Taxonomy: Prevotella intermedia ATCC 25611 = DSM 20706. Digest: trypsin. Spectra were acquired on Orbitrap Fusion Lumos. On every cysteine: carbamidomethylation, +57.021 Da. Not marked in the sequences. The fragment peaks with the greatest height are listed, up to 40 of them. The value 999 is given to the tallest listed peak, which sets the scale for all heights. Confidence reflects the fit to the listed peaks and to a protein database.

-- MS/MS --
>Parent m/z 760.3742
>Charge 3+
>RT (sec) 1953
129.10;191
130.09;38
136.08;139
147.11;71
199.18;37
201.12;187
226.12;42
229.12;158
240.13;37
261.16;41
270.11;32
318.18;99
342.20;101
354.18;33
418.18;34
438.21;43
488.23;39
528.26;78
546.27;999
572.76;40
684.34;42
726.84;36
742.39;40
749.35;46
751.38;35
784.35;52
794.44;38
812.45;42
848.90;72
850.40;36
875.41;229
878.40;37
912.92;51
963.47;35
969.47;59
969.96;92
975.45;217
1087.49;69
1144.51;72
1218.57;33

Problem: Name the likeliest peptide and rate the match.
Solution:
1. DIIIEKN(deam)AYDKPEMGEEGVK [0.98]

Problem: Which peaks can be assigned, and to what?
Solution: 129.10 y1-18; 130.09 y1-17; 136.08 immonium Y; 147.11 y1; 201.12 a2; 229.12 b2; 342.20 b3; 488.23 y9^2+; 684.34 y18^3+; 726.84 y13^2+; 749.35 y7; 784.35 y14^2+; 878.40 y8; 912.92 y16^2+; 969.47 y17^2+; 969.96 y17^2+ 13C; 975.45 y9; 1218.57 y11